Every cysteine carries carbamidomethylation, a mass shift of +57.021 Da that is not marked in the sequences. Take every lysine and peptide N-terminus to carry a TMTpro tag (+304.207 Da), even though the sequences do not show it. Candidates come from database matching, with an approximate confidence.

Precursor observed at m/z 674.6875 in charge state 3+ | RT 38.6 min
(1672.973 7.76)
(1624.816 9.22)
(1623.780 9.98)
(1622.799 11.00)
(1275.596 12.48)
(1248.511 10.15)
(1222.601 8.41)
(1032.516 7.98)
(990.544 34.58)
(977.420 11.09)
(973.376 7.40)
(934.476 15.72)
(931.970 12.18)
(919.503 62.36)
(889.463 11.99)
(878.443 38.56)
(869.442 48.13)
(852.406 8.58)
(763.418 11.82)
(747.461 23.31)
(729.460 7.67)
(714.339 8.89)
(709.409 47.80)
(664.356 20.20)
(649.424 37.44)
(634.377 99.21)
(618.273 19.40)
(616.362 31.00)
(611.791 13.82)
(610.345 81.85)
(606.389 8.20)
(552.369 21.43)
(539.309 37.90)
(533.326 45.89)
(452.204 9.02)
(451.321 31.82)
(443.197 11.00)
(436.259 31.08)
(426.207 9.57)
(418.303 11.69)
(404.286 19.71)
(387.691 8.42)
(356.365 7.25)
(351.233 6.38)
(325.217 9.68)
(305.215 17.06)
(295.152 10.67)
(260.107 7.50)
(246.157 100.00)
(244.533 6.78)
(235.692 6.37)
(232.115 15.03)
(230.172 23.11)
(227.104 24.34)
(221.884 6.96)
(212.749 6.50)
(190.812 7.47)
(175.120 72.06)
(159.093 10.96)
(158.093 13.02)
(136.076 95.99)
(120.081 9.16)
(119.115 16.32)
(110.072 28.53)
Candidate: VETIGDAYCVAGGLHR (confidence 99%)
Modified residues: only the fixed ones | Molecular formula: C81[13C]7H141N23[15N]2O27S | Error: +4.0 ppm | Backbone bonds with an ion: 11 of 15 | Source protein: Guanylate cyclase soluble subunit alpha-1 (Gucy1a1, Q9ERL9) | Protein's organism: Mus musculus | Order not shown by the fragments: G5-D6, G12-H15
Peak assignments:
110.072,immonium H
136.076,immonium Y
158.093,y1-NH3
175.120,y1
232.115,internal CV-CO
260.107,internal CV
295.152,y2-NH3
305.215,tag ion
404.286,b1
533.326,b2
539.309,y5
606.389,a3
610.345,y6
616.362,b3-H2O
634.377,b3
709.409,y7
729.460,b4-H2O
747.461,b4
852.406,y8-NH3
869.442,y8
919.503,b6
990.544,b7
1032.516,y9
1275.596,y12
Probably co-isolated: MPMVDPEAQAPTK, charge 3, m/z 675.04; its peaks: y1 451.321, y2 552.369, y3 649.424, b3 664.356, b4 763.418, b5 878.443

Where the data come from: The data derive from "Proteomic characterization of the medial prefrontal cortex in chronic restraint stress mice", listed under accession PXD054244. Organism(s): Mus musculus. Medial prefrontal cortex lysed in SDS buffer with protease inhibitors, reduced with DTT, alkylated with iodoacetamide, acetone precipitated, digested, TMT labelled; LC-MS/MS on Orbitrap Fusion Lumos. Recorded for this sample: material: medial prefrontal cortex. The protease used was trypsin. The mass spectrometer was Orbitrap Fusion Lumos.